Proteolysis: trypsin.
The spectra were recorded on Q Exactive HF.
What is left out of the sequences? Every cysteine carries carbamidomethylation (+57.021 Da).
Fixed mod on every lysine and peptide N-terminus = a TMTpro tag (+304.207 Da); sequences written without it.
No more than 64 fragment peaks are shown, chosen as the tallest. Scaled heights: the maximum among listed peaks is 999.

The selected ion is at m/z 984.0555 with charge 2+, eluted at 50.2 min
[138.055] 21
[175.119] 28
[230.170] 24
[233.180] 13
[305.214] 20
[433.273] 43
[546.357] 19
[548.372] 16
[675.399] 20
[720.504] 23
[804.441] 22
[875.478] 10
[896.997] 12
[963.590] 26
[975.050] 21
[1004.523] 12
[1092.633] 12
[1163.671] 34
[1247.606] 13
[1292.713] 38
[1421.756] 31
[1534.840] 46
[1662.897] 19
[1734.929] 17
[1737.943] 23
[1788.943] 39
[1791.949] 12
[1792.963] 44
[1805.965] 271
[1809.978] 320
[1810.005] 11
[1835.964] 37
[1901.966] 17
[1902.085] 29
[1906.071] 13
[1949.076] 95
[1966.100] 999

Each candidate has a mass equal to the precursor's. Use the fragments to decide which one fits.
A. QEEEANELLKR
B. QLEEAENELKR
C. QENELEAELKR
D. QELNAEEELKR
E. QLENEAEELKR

Select B (QLEEAENELKR).

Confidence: high, 99%
Fragment matches:
175.119 → y1
305.214 → intact tag
433.273 → b1
546.357 → b2
675.399 → b3
720.504 → y3
804.441 → b4
875.478 → b5
896.997 → b10²⁺
963.590 → y5
975.050 → precursor-H2O²⁺
1004.523 → b6
1092.633 → y6
1163.671 → y7
1247.606 → b8
1292.713 → y8
1421.756 → y9
1534.840 → y10